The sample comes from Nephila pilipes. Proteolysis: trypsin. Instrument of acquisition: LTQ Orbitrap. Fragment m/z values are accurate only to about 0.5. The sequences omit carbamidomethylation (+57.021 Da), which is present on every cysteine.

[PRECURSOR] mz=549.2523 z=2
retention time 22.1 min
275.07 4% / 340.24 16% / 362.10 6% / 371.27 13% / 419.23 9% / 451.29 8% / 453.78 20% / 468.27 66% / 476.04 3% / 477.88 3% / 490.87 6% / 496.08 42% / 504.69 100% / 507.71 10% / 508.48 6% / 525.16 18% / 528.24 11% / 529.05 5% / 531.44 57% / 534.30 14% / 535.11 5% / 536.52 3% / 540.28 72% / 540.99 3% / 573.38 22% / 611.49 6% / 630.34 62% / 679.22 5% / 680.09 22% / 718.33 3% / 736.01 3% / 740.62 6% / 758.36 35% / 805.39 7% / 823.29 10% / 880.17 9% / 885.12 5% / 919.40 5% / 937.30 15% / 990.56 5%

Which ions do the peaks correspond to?
- y4, 275.07
- b4, 340.24
- y5, 362.10
- y6, 419.23
- b5-NH3, 451.29
- b5, 468.27
- b6, 525.16
- precursor-H2O^2, 540.28
- y8, 573.38
- y9, 630.34
- b8, 679.22
- b9-H2O, 718.33
- y10, 758.36
- b10-H2O, 805.39
- b10, 823.29
- b11, 880.17
- b12-H2O, 919.40
- b12, 937.30
- b13-H2O, 990.56

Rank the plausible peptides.
- GPGQQGPGGSGGAA (very strong)

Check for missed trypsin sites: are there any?
Missed sites: 0.